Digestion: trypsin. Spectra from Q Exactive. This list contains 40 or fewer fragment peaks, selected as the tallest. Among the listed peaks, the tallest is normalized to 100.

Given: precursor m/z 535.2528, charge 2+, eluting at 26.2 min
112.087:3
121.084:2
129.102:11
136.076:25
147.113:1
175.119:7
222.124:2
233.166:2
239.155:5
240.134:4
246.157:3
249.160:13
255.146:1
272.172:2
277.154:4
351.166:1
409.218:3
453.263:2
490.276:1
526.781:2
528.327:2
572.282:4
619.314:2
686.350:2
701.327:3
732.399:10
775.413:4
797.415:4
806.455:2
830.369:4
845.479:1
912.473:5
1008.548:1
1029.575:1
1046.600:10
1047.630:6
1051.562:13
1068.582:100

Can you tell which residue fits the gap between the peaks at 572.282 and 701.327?
Gap 129.045: glutamate (E), residue mass 129.043.

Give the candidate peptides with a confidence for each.
[Gln->pyro-Glu]-QKEEYYAR
Estimated confidence: near certain, 99%
Could also be: none in contention

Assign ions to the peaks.
175.119 [y1 +R], 246.157 [y2 +A], 409.218 [y3 +Y], 572.282 [y4 +Y], 701.327 [y5 +E], 351.166 [y5(2+)], 830.369 [y6 +E], 240.134 [b2 +[Gln->pyro-Glu]-QK], 222.124 [b2-H2O], 112.087 [imm(R-NH3)], 136.076 [imm(Y)]

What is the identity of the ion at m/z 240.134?
The ion b2 gives the peak at m/z 240.134; it corresponds to the first 2 residues (QK), charge 1+.

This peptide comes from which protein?
ATPase (FUT82_06425, A0A0B7GVU4, Treponema phagedenis), residues 50 to 57.

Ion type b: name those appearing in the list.
b2.

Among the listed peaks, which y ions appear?
y1, y2, y3, y4, y5 and y6.